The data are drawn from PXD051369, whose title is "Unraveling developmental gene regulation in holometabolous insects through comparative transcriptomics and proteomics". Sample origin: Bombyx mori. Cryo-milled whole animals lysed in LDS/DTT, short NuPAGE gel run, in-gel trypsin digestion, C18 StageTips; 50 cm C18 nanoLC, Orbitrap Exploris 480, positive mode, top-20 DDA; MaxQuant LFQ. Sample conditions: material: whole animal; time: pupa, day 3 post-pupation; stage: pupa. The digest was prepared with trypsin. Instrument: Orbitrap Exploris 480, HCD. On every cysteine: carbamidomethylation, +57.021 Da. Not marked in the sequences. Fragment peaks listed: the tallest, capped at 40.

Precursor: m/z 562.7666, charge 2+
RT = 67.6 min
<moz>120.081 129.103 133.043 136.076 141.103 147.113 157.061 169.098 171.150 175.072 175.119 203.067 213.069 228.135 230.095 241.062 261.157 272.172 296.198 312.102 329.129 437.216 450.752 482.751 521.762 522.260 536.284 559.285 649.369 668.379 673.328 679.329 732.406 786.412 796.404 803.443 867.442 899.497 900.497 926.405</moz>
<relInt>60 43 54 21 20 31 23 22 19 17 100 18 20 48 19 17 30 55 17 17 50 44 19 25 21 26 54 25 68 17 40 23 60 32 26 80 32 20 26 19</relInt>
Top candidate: CPAM(+15.99)LVFDR
Confidence: 99%
Other contenders: none
Modifications: oxidation on M4
Molecular formula: C48H77N13O14S2
Calculated monoisotopic mass: 1123.5154 Da
Explained intensity: 53%
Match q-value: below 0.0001
Protein: Chitin-binding type-2 domain-containing protein (A0A8R2AIY3)
Order not shown by the fragments: F7-D8
Fragment ions:
mz,ion
175.12,y1
437.22,y3
536.28,y4
649.37,y5
796.40,y6
867.44,y7
482.75,y8²⁺
329.13,b3
732.41,y6-CH4SO
803.44,y7-CH4SO
900.50,y8-CH4SO
450.75,y8-CH4SO²⁺
133.04,a1
230.10,a2
120.08,F immonium